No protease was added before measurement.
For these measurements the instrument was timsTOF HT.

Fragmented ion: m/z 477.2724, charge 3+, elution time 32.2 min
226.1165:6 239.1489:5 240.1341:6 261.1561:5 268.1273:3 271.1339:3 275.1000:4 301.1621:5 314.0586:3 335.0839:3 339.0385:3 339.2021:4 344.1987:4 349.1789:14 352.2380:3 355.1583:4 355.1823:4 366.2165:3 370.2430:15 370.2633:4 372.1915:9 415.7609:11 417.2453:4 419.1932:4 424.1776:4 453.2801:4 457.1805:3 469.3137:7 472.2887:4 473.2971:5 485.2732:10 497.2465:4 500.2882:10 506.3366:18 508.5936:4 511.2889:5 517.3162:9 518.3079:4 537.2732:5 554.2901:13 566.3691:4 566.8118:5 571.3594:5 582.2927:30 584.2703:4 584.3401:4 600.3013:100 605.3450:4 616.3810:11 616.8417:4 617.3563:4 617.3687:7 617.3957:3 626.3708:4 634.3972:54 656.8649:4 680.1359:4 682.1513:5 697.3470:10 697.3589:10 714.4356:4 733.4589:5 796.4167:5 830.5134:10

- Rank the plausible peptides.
  1. NKELDPVQKLFV (confidence 0.99)

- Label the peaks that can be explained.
  226.1165 b2-NH3 | 344.1987 a3 | 349.1789 b6^2 | 355.1583 b3-NH3 | 370.2430 int QKL | 372.1915 b3 | 415.7609 y7^2 | 453.2801 int PVQK | 469.3137 int VQKL | 485.2732 b4 | 506.3366 y4 | 517.3162 int QKLF | 566.3691 int PVQKL | 582.2927 b5-H2O | 600.3013 b5 | 617.3687 y5-NH3 | 634.3972 y5 | 656.8649 b11^2 | 697.3470 b6 | 733.4589 y6 | 796.4167 b7 | 830.5134 y7